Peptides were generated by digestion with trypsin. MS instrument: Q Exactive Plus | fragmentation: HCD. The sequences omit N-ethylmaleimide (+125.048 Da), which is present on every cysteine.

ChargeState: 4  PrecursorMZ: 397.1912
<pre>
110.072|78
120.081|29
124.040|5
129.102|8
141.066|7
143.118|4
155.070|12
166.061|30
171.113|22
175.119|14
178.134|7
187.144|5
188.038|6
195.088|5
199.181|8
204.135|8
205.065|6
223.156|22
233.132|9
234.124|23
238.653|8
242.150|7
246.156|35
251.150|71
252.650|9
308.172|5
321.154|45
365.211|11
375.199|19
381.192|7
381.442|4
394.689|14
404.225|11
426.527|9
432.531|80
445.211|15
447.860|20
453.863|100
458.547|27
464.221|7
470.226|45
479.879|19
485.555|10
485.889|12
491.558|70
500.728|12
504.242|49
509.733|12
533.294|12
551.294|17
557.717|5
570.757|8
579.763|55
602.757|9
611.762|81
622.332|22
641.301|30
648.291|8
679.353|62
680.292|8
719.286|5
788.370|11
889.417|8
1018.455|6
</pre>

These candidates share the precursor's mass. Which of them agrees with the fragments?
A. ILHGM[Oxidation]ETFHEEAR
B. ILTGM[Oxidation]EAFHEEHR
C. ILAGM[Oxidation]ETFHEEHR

Pick A, ILHGM[Oxidation]ETFHEEAR. Matched fragment ions of the b and y series: 16 for A, 4 for B and 4 for C.

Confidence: 99%
Labelled peaks: 110.072 = imm. H | 120.081 = imm. F | 175.119 = y1 | 195.088 = internal-HG | 199.181 = a2 | 205.065 = internal-GM[Oxidation] | 223.156 = internal-LH-CO | 246.156 = y2 | 251.150 = internal-LH | 308.172 = internal-LHG | 321.154 = y5++ | 375.199 = y3 | 381.192 = precursor-CH4SO++++ | 381.442 = precursor-CH4SO++++ isotope | 394.689 = y6++ | 445.211 = y7++ | 453.863 = y11+++ | 464.221 = b8-H2O++ | 491.558 = y12+++ | 500.728 = y8-H2O++ | 504.242 = y4 | 509.733 = y8++ | 579.763 = y10-CH4SO++ | 602.757 = y10-H2O++ | 611.762 = y10++ | 641.301 = y5 | 648.291 = y11-CH4SO++ | 680.292 = y11++ | 788.370 = y6 | 889.417 = y7 | 1018.455 = y8
Likely interfering peptide: IGAFTQR [z=2] - 171.113 = b2 | 242.150 = b3 | 404.225 = y3 | 551.294 = y4 | 622.332 = y5 | 679.353 = y6